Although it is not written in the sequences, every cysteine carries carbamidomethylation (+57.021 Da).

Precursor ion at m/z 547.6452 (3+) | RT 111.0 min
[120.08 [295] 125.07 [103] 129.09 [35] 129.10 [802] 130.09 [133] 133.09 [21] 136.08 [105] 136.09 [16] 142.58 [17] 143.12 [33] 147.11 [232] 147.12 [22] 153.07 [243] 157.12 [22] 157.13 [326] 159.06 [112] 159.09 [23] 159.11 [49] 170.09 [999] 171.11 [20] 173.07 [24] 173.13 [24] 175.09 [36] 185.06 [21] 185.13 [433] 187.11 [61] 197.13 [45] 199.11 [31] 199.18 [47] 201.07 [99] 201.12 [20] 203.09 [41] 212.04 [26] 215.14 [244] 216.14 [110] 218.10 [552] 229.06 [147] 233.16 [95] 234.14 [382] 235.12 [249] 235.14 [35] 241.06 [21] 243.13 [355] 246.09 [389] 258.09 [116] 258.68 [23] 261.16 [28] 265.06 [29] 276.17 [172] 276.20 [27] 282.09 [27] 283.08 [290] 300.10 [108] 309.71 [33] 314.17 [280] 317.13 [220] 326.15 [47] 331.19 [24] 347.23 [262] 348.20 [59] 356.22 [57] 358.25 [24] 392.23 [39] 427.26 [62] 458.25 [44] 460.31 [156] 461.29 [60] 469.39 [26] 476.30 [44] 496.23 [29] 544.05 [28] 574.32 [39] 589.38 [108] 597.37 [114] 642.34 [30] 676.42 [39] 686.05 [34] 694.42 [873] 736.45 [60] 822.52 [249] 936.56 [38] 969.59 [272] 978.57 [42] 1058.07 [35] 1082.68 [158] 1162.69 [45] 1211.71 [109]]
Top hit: NMALELFKPHLLSK (high)
Formula: C76H125N19O19S | Monoisotopic mass: 1639.9120 Da | Precursor mass error: +1.1 ppm | Explained intensity: 69% | Organism: Helicobacter pylori | Stretches of unproven order: N1-M2
Peaks accounted for: 694.42 -> y6+ | 129.10 -> y1-H2O+ | 218.10 -> a2+ | 185.13 -> AL internal | 246.09 -> b2+ | 234.14 -> y2+ | 243.13 -> LE internal | 157.13 -> AL-CO internal | 120.08 -> immonium F | 314.17 -> ALE internal | 969.59 -> y8+ | 347.23 -> y3+ | 822.52 -> y7+ | 235.12 -> PH internal | 215.14 -> LE-CO internal | 147.11 -> y1+ | 317.13 -> b3+ | 276.17 -> FK internal | 1082.68 -> y9+ | 460.31 -> y4+ | 229.06 -> b2-NH3+ | 130.09 -> y1-NH3+ | 597.37 -> y5+ | 216.14 -> y2-H2O+ | 1211.71 -> y10+ | 300.10 -> b3-NH3+ | 233.16 -> LF-CO internal | 427.26 -> ALEL internal | 348.20 -> PHL internal | 356.22 -> LEL internal | 203.09 -> MA internal | 676.42 -> y6-H2O+ | 175.09 -> MA-CO internal | 261.16 -> LF internal | 173.13 -> LS-CO internal | 201.12 -> LS internal

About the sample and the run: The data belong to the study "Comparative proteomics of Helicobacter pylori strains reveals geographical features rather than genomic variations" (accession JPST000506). Sample details: organism: Helicobacter pylori. The peptides come from proteins digested with trypsin.